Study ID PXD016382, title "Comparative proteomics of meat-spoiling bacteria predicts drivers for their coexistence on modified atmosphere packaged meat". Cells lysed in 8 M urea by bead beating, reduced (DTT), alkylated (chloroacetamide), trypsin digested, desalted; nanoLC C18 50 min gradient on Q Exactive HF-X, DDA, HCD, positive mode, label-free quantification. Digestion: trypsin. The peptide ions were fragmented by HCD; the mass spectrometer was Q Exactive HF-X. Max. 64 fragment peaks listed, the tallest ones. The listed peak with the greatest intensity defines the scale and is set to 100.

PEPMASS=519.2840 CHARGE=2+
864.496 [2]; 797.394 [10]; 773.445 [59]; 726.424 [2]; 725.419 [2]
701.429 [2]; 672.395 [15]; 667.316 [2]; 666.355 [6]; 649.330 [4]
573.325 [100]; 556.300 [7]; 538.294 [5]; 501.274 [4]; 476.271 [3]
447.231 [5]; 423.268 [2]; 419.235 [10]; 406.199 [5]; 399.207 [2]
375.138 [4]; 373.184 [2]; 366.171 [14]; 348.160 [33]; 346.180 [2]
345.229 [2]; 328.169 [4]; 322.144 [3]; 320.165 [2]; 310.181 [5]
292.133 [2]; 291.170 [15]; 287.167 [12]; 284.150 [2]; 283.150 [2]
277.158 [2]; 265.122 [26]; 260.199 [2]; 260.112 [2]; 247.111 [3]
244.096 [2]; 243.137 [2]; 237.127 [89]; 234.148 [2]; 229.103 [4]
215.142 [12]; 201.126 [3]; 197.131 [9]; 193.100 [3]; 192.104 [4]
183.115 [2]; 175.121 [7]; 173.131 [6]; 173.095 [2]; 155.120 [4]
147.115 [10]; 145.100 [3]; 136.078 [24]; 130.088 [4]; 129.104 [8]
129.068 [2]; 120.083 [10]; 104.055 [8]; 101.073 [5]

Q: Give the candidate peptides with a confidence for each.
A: TYTVPMVAR (99%)

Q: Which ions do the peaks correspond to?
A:
104.055  Imm-M
136.078  Imm-Y
173.131  TV-CO internal
175.121  y1
183.115  TV-H2O internal
197.131  VP internal
201.126  TV internal
229.103  PM internal
237.127  a2
247.111  b2-H2O
265.122  b2
287.167  y5++
345.229  y3
348.160  b3-H2O
366.171  b3
447.231  b4-H2O
476.271  y4
556.300  y5-NH3
573.325  y5
672.395  y6
773.445  y7